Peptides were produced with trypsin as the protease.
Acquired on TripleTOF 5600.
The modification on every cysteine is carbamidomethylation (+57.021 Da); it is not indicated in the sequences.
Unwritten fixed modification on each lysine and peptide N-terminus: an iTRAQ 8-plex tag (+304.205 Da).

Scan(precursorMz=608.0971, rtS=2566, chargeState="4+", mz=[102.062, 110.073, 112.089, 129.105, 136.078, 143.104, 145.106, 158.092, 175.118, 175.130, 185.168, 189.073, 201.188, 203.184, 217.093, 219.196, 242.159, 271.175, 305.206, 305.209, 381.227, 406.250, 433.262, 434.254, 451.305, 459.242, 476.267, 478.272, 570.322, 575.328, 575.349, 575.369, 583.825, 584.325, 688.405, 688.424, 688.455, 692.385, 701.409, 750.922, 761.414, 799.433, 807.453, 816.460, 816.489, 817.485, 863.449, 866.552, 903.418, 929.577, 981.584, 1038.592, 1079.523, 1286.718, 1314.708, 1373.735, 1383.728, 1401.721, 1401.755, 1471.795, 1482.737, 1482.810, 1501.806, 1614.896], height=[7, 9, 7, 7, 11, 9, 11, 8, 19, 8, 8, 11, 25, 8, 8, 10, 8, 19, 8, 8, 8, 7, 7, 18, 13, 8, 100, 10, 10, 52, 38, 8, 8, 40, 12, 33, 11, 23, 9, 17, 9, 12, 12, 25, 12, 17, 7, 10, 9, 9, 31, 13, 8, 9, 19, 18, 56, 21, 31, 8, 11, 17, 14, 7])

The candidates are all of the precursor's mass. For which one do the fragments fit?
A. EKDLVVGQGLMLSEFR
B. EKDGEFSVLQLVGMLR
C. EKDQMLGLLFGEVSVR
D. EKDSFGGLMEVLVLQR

B (EKDGEFSVLQLVGMLR).

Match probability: 99%
Labelled peaks: 175.118 [y1]; 476.267 [y4]; 575.328 [y5]; 688.424 [y6]; 816.489 [y7]; 929.577 [y8]; 434.254 [b1]; 866.552 [b2]; 981.584 [b3]; 1038.592 [b4]; 584.325 [b5++]; 1314.708 [b6]; 1401.755 [b7]; 750.922 [b8++]; 807.453 [b9++]; 158.092 [y1-NH3]; 271.175 [y2-NH3]; 459.242 [y4-NH3]; 1373.735 [y12-H2O]; 1383.728 [b7-H2O]; 692.385 [b7-H2O++]; 1482.810 [b8-H2O]; 1286.718 [a6]